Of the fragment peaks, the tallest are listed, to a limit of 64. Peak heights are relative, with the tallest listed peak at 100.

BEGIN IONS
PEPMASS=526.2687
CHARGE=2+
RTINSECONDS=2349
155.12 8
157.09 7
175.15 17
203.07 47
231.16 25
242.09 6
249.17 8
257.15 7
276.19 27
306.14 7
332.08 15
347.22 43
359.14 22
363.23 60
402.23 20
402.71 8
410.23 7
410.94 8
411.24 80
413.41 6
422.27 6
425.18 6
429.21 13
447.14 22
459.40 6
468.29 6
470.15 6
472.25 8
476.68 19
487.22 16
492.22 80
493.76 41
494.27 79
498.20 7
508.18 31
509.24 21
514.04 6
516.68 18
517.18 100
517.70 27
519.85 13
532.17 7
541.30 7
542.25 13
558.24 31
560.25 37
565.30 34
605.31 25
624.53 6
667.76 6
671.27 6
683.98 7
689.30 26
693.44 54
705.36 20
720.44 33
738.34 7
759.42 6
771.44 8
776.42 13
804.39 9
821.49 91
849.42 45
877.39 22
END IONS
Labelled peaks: y1 (175.15), y2 (276.19), y3 (347.22), y4 (494.27), y5 (565.30), y6 (693.44), y7 (821.49), y7++ (411.24), y8++ (476.68), b2 (231.16), b3 (359.14), b4 (487.22), b5 (558.24), b6 (705.36), b7 (776.42), b8 (877.39), y1-H2O (157.09), y7-NH3 (804.39), y7-H2O++ (402.23), b4-NH3 (470.15), b5-NH3 (541.30), b7-NH3 (759.42), a2 (203.07), p-H2O++ (517.18)
ID: VMQQAFATR (confidence 99%)
Elemental formula: C45H74N14O13S; Error: -4.9 ppm; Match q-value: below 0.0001; Protein's organism: Prymnesium parvum

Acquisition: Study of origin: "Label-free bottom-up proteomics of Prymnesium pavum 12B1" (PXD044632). The sample was obtained from Prymnesium parvum. Experimental condition: strain: 12B1; material: lyophilized cell pellet; extract: tryptic peptides (urea/SDS lysate). Protein cleavage by trypsin. Fragmentation by CID; spectra measured on Orbitrap Fusion. Fragment m/z values are accurate only to about 0.5.